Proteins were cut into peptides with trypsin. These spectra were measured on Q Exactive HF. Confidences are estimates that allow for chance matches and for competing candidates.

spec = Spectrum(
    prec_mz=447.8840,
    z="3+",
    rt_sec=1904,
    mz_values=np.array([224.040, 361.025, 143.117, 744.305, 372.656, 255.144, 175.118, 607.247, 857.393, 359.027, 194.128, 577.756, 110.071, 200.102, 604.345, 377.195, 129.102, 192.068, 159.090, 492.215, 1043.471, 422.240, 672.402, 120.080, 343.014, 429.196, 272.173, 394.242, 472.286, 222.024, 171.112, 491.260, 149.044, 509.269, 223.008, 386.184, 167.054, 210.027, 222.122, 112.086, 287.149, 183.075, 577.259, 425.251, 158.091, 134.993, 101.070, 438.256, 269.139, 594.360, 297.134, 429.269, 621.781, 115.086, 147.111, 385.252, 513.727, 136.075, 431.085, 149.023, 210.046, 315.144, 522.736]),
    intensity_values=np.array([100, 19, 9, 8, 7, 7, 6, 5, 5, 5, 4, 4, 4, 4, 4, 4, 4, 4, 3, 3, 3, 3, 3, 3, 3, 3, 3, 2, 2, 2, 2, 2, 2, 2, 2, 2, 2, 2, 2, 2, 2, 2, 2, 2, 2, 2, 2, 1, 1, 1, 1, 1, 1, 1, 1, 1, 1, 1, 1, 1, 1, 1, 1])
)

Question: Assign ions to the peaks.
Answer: y1 175.118; y3 377.195; y4 492.215; y5 607.247; y6 744.305; y6(2+) 372.656; y7 857.393; y7(2+) 429.196; y8 1043.471; y10(2+) 621.781; b2 171.112; y1-NH3 158.091; y8-NH3(2+) 513.727; y9-H2O(2+) 577.259; y9-NH3(2+) 577.756; a2 143.117; imm Q 101.070; imm H 110.071; imm R-NH3 112.086; imm W 159.090

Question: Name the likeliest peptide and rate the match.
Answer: VAQWLHDDAMR
Probability: 99%

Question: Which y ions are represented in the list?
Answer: y1, y3, y4, y5, y6, y7, y8 and y10.

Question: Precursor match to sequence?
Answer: The error is +0.5 ppm, given a calculated m/z of 447.8838.